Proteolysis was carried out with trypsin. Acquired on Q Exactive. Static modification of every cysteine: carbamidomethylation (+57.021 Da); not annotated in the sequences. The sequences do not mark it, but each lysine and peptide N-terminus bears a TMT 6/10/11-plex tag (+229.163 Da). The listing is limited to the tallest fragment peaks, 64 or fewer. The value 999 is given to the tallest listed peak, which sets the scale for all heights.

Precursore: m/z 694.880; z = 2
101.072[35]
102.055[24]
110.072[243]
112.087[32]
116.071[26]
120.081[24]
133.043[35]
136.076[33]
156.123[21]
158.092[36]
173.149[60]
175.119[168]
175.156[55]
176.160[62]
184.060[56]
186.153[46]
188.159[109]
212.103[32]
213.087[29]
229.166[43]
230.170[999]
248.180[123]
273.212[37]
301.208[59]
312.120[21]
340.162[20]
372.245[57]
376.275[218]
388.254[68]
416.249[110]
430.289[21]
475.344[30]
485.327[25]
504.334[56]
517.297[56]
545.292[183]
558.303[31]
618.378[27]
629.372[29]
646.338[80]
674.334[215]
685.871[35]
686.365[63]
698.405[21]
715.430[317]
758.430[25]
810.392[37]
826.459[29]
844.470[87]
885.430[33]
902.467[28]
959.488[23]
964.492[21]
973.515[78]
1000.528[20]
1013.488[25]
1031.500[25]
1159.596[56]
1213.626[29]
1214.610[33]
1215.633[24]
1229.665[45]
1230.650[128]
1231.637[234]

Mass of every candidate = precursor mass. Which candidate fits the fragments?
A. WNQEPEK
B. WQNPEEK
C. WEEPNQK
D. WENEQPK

Selected: C, WEEPNQK.

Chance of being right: 0.99
Explained peaks: y1 = 376.275 | y2 = 504.334 | y3 = 618.378 | y4 = 715.430 | y5 = 844.470 | y6 = 973.515 | b1 = 416.249 | b2 = 545.292 | b3 = 674.334 | b5 = 885.430 | b6 = 1013.488 | y4-NH3 = 698.405 | y5-H2O = 826.459 | a1 = 388.254 | a2 = 517.297 | a3 = 646.338 | prec-H2O 2+ = 685.871 | prec-NH3 2+ = 686.365 | internal-PNQ = 340.162 | immonium Q = 101.072 | immonium E = 102.055 | whole tag = 230.170